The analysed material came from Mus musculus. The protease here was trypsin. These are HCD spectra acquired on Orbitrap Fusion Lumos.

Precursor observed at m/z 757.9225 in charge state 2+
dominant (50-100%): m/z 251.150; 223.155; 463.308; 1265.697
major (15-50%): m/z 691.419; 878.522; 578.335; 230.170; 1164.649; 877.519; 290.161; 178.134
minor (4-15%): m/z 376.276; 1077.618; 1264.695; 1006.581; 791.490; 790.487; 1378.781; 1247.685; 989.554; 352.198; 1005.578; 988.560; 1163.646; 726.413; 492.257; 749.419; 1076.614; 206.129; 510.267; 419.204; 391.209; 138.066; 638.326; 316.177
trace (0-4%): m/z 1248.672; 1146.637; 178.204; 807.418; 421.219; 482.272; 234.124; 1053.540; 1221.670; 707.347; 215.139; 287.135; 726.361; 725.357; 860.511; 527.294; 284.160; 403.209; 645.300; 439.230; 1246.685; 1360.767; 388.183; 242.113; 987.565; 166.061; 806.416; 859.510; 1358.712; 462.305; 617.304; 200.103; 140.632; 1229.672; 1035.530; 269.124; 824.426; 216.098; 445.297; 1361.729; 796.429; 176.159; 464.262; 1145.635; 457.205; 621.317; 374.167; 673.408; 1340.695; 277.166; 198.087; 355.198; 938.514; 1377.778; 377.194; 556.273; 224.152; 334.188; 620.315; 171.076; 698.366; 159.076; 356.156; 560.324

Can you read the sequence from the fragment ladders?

Precursor: m/z 757.9225; charge: 2+; neutral mass: 1513.830 Da.

Reading from the C-terminal end, the y series starts at water plus a proton (19.018):
y1 376.276: +357.258 = K(+229.16)
y2 463.308: +87.032 = S
y3 578.335: +115.027 = D
y4 691.419: +113.084 = L/I
y5 790.487: +99.068 = V
y6 877.519: +87.032 = S
y7 1005.578: +128.059 = Q
y8 1076.614: +71.036 = A
y9 1163.646: +87.032 = S
y10 1264.695: +101.049 = T
y11 1377.778: +113.083 = L/I
Difference between MH+ and the last y ion: 137.06 = H

b series, read from the N-terminus, starting from a proton (1.007):
b2 251.150: +250.143 = a gap that could be H + L/I
b3 352.198: +101.048 = T
b4 439.230: +87.032 = S
b5 510.267: +71.037 = A
b6 638.326: +128.059 = Q
b7 725.357: +87.031 = S
b8 824.426: +99.069 = V

HLTSAQSVLDSK(+229.16) is the matched peptide, and its calculated mass is 1513.830 Da. Note that the steps do not separate L from I.

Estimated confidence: firm
Ions assigned:
mz,ion
159.076,SA internal
198.087,QS-H2O internal
200.103,AQ internal
215.139,LT internal
216.098,QS internal
223.155,a2
230.170,tag ion
251.150,b2
269.124,SAQ-H2O internal
287.135,SAQ internal
334.188,b3-H2O
352.198,b3
374.167,SAQS internal
376.276,y1
388.183,TSAQ internal
421.219,b4-H2O
439.230,b4
445.297,y2-H2O
463.308,y2
482.272,a5
492.257,b5-H2O
510.267,b5
560.324,y3-H2O
578.335,y3
620.315,b6-H2O
638.326,b6
673.408,y4-H2O
691.419,y4
707.347,b7-H2O
725.357,b7
790.487,y5
796.429,a8
806.416,b8-H2O
824.426,b8
859.510,y6-H2O
877.519,y6
987.565,y7-H2O
988.560,y7-NH3
1005.578,y7
1076.614,y8
1145.635,y9-H2O
1163.646,y9
1246.685,y10-H2O
1264.695,y10
1377.778,y11